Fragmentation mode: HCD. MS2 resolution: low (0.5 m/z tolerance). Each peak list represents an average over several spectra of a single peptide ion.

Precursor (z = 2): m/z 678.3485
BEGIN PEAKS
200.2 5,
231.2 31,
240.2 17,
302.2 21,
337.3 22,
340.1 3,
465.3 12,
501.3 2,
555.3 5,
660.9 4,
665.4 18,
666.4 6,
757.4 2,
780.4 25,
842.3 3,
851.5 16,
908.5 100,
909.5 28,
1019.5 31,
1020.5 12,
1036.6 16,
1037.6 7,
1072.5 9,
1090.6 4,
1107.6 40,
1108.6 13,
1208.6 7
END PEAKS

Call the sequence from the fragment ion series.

Precursor neutral mass is 1354.682 Da (m/z 678.3485, charge state 2+).

y series | from C-terminus | start H2O + H+ (19.018):
y? 337.3: +318.3 = an open gap
y? 465.3: +128.0 = K/Q
y? 665.4: +200.1 = perhaps A + E, or C + P, or L/I + S, or T + V (order unknown)
y? 780.4: +115.0 = D
y? 851.5: +71.1 = A
y? 908.5: +57.0 = G
y? 1036.6: +128.1 = K/Q
y? 1107.6: +71.0 = A
y? 1208.6: +101.0 = T
Remainder from the last y ion to MH+: 147.1 = F

Result: FTA(K/Q)GAD<gap 200.1>(K/Q)<gap 318.3>, incomplete where a mass is shown.

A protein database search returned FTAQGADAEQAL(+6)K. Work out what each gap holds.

The gap of 200.1 is AE, calculated 200.080.
The gap of 318.3 is AL(+6)K, calculated 318.236.
The whole peptide comes to 1354.682 Da, against 1354.682 measured.

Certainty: 0.99
Labelled peaks:
231.2,b2-H2O
302.2,b3-H2O
337.3,y3
465.3,y4
665.4,y6
666.4,y6+i
780.4,y7
851.5,y8
908.5,y9
909.5,y9+i
1019.5,b10
1020.5,b10+i
1036.6,y10
1037.6,y10+i
1072.5,b11-H2O
1107.6,y11
1108.6,y11+i
1208.6,y12